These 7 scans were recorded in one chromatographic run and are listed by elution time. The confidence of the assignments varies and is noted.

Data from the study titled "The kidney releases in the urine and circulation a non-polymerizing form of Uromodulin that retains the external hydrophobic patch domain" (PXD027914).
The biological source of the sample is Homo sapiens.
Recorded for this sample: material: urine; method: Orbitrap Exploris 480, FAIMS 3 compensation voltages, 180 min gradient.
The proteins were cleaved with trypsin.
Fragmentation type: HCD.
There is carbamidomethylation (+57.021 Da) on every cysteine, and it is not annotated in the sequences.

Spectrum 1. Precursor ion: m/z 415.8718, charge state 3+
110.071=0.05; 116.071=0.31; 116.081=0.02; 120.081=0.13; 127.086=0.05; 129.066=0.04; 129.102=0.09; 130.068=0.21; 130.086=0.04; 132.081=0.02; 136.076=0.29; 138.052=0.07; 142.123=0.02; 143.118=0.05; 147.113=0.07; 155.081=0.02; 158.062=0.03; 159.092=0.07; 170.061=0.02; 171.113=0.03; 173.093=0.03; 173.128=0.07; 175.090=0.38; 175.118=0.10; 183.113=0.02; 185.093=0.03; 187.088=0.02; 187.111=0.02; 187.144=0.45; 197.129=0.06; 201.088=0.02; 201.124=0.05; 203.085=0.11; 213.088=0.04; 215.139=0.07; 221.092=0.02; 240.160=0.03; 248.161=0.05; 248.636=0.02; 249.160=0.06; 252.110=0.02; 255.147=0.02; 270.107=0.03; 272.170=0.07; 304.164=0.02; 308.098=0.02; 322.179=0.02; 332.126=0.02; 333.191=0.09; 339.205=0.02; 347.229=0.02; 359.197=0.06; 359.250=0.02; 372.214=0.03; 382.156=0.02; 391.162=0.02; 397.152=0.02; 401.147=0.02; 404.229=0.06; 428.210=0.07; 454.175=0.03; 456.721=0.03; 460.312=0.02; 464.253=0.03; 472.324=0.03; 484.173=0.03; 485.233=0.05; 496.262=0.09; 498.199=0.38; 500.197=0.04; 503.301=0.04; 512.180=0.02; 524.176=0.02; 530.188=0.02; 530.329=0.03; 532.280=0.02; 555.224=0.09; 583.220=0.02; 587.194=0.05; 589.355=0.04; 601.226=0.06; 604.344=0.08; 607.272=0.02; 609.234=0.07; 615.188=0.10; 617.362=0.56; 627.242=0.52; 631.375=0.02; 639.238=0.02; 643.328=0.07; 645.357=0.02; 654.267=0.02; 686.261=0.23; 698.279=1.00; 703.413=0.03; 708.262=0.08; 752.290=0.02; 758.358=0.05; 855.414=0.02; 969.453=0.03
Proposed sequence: IYGGPDFHSPR, confident, 99%
Precursor mass error: -0.2 ppm
Explained intensity: 15%
Protein: Cubilin (CUBN, O60494)
Location: 1451-1461
Protein's organism: Homo sapiens
Neutral mass: 1244.594 Da
Fragment annotation:
* 110.071 = immonium H
* 120.081 = immonium F
* 136.076 = immonium Y
* 175.118 = y1
* 248.636 = y4²⁺
* 249.160 = a2
* 255.147 = y2-NH3
* 272.170 = y2
* 359.197 = y3
* 428.210 = y7²⁺
* 456.721 = y8²⁺
* 485.233 = y9²⁺
* 496.262 = y4
* 643.328 = y5
* 758.358 = y6
* 855.414 = y7
* 969.453 = y9

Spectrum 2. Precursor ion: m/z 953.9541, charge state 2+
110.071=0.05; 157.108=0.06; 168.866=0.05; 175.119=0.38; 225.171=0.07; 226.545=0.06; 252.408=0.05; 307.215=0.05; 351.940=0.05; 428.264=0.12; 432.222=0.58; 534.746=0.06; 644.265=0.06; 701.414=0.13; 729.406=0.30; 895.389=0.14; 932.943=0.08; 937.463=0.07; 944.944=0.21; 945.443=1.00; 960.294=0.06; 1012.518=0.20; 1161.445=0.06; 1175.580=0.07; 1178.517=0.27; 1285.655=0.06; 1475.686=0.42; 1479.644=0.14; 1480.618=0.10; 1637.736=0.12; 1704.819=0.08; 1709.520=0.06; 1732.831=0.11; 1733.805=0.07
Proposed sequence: RLASPGFPGEYANDQER, fairly confident, 90%
Precursor mass error: -1.7 ppm
Explained intensity: 77%
Protein: Mannan-binding lectin serine protease 2 (MASP2, O00187)
Location: 29-45
Protein's organism: Homo sapiens
Neutral mass: 1905.894 Da
Fragment annotation:
* 157.108 = y1-H2O
* 175.119 = y1
* 428.264 = b4
* 432.222 = y3
* 644.265 = y5-NH3
* 729.406 = b7
* 895.389 = y7
* 944.944 = prec-H2O²⁺
* 945.443 = prec-NH3²⁺
* 1012.518 = b10
* 1175.580 = b11
* 1178.517 = y10
* 1475.686 = b14
* 1479.644 = y13
* 1637.736 = y15
* 1733.805 = y16-NH3

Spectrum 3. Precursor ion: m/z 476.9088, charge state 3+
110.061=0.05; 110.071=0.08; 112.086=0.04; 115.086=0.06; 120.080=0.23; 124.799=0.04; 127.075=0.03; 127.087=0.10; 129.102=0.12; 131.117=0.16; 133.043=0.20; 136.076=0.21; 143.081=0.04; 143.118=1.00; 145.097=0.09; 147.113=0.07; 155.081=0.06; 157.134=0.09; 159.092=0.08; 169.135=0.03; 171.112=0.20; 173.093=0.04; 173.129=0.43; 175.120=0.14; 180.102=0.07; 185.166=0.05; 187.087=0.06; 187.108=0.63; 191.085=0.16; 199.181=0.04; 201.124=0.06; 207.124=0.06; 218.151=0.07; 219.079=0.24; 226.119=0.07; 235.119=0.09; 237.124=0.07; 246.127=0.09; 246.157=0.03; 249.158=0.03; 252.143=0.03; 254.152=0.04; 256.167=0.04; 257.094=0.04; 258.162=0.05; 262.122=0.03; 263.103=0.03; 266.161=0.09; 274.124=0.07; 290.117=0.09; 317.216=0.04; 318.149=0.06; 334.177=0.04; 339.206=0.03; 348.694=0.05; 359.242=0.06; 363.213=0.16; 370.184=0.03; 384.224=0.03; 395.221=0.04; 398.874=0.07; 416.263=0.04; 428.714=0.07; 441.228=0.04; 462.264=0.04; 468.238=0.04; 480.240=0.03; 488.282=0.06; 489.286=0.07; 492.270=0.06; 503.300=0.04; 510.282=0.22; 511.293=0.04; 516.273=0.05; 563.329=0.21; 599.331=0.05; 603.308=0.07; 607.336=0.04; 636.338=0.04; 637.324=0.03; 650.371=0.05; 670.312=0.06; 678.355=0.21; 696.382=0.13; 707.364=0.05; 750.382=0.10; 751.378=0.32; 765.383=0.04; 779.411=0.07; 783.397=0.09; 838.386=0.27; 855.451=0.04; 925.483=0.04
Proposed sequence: GLM[Oxidation]AALCPHKFPA, confident, 99%
Precursor mass error: -0.6 ppm
Explained intensity: 37%
Protein: Monocyte differentiation antigen CD14 (CD14, P08571)
Location: 211-223
Protein's organism: Homo sapiens
Neutral mass: 1427.705 Da
Fragment annotation:
* 110.071 = immonium H
* 120.080 = immonium F
* 133.043 = immonium C(cam)
* 143.118 = a2
* 171.112 = b2
* 187.108 = y2
* 254.152 = b3-CH4SO
* 256.167 = internal-AAL
* 290.117 = internal-M[Oxidation]AA
* 318.149 = b3
* 334.177 = y3
* 348.694 = y6²⁺
* 363.213 = internal-PHK
* 428.714 = y7²⁺
* 462.264 = y4
* 510.282 = internal-PHKF
* 599.331 = y5
* 607.336 = internal-PHKFP
* 696.382 = y6

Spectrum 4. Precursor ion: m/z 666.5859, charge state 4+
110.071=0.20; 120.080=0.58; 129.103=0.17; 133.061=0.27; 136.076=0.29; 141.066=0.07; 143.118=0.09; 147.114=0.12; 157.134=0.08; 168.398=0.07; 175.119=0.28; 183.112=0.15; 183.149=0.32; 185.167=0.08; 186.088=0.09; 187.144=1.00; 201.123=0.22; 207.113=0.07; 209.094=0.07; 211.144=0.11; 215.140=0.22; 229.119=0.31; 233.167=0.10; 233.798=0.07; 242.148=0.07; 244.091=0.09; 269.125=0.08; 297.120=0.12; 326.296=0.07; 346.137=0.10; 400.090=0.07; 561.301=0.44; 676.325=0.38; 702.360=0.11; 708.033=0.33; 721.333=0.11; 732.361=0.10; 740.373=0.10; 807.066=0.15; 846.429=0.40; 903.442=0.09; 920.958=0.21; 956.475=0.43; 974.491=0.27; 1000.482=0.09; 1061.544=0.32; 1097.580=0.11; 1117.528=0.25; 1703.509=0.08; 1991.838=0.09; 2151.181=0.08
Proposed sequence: LDQGGAPLAGTNKETTIQGLDGLSER with a sodium ion in place of a proton (+21.982 Da) (unlocalised), tentative, 40%
Neutral mass: 2662.314 Da
Fragment annotation:
* 175.119 = y1
* 186.088 = internal-GGA
* 201.123 = a2
* 229.119 = b2
* 242.148 = internal-LAG
* 561.301 = y5
* 676.325 = y6
* 708.033 = y20³⁺
* 846.429 = y8
* 920.958 = y17²⁺
* 956.475 = y18²⁺
* 974.491 = y9
* 1061.544 = y20²⁺

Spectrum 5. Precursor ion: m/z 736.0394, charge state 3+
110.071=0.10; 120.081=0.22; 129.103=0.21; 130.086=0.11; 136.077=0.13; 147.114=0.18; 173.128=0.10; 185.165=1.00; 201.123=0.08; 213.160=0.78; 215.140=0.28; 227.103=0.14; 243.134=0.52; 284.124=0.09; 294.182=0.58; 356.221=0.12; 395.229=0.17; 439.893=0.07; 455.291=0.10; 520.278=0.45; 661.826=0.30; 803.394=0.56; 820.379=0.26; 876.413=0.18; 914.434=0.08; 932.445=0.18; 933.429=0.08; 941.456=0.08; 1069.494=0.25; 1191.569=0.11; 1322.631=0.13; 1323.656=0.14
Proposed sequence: LVIELSDNPGVHEPGEPEFK, fairly confident, 90%
Precursor mass error: +0.5 ppm
Explained intensity: 87%
Protein: Carboxypeptidase E (CPE, P16870)
Location: 89-108
Protein's organism: Homo sapiens
Neutral mass: 2205.096 Da
Fragment annotation:
* 110.071 = immonium H
* 120.081 = immonium F
* 129.103 = y1-H2O
* 130.086 = y1-NH3
* 147.114 = y1
* 173.128 = internal-LS-CO
* 185.165 = a2
* 201.123 = internal-LS
* 213.160 = b2
* 215.140 = internal-IE-CO
* 227.103 = internal-EP
* 243.134 = internal-IE
* 284.124 = internal-EPG
* 294.182 = y2
* 356.221 = internal-IEL
* 455.291 = b4
* 520.278 = y4
* 661.826 = y12²⁺
* 803.394 = y7
* 876.413 = y16²⁺
* 914.434 = y8-H2O
* 932.445 = y8
* 1069.494 = y9
* 1322.631 = y12

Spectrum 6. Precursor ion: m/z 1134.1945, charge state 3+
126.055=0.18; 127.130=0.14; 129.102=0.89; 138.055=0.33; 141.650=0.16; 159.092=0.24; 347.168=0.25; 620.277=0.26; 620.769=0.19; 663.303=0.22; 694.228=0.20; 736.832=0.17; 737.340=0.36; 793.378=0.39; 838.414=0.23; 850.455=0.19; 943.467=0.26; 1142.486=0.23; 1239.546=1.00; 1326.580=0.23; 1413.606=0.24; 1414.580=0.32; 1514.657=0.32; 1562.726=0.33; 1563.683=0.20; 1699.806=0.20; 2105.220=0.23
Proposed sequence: FKSDSVTSDRGYEIIWTSSPSGCGGTLYGDR as its M+2 isotope, fairly confident, 90%
Explained intensity: 52%
Protein: Cubilin (CUBN, O60494)
Location: 3489-3519
Protein's organism: Homo sapiens
Neutral mass: 3399.562 Da (M+2 peak)
Fragment annotation:
* 159.092 = immonium W
* 347.168 = y3
* 620.277 = y12²⁺
* 663.303 = b12-H2O²⁺
* 736.832 = b13²⁺
* 737.340 = b13²⁺ iso1
* 793.378 = b14²⁺
* 838.414 = y8
* 1142.486 = y11
* 1239.546 = y12
* 1326.580 = y13
* 1413.606 = y14
* 1514.657 = y15

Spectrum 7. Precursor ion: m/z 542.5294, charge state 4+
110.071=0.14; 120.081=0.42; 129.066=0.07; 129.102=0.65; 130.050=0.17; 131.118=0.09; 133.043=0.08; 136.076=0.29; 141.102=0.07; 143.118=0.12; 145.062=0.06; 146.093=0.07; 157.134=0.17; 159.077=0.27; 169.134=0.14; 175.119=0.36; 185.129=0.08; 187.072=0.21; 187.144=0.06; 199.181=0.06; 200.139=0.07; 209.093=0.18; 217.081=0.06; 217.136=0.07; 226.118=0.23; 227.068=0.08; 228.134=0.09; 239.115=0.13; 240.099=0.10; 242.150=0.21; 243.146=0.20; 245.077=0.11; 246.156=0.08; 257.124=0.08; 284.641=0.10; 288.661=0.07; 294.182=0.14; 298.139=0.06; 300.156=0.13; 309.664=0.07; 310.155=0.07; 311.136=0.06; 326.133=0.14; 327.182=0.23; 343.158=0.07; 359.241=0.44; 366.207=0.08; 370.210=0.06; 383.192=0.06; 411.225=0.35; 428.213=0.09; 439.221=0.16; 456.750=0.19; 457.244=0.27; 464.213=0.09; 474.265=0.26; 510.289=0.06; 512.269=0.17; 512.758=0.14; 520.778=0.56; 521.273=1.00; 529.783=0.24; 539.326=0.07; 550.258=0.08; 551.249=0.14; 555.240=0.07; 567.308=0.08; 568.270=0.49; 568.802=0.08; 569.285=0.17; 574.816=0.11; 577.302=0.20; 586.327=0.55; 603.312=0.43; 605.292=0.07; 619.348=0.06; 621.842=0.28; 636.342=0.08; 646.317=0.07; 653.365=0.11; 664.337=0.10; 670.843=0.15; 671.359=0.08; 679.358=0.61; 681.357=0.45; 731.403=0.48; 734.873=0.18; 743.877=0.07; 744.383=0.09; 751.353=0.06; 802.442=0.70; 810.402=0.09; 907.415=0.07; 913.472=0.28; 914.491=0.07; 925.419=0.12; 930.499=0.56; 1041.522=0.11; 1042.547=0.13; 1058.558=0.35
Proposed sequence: N[Ammonia-loss]KLNDLEDALQQAKEDLAR, tentative, 40%; alternatively NKLN[Ammonia-loss]DLEDALQQAKEDLAR, doubtful, 35%
The site of the modification is ambiguous.
Neutral mass: 2166.088 Da
Fragment annotation (first sequence):
* 157.134 = internal-AL-CO
* 159.077 = internal-DA-CO
* 175.119 = y1
* 185.129 = internal-AL
* 187.072 = internal-DA
* 200.139 = internal-AK
* 209.093 = b2-NH3
* 217.081 = internal-ED-CO
* 226.118 = b2
* 227.068 = internal-ED-H2O
* 228.134 = internal-LN
* 242.150 = internal-LQ
* 245.077 = internal-ED
* 246.156 = y2
* 257.124 = internal-QQ
* 284.641 = b5²⁺
* 300.156 = internal-DAL
* 359.241 = y3
* 366.207 = y6²⁺
* 370.210 = internal-LQQ
* 428.213 = internal-DALQ
* 456.750 = y8-H2O²⁺
* 457.244 = y4-NH3
* 474.265 = y4
* 520.778 = y9-H2O²⁺
* 521.273 = y9-NH3²⁺
* 529.783 = y9²⁺
* 550.258 = b5-H2O
* 551.249 = b5-NH3
* 568.270 = b5
* 586.327 = y10²⁺
* 603.312 = y5
* 621.842 = y11²⁺
* 653.365 = a6
* 664.337 = b6-NH3
* 670.843 = y12-NH3²⁺
* 679.358 = y12²⁺
* 681.357 = b6
* 731.403 = y6
* 734.873 = y13-H2O²⁺
* 743.877 = y13²⁺
* 744.383 = y13²⁺ iso1
* 802.442 = y7
* 810.402 = b7
* 907.415 = b8-H2O
* 913.472 = y8-NH3
* 925.419 = b8
* 930.499 = y8
* 1041.522 = y9-NH3
* 1058.558 = y9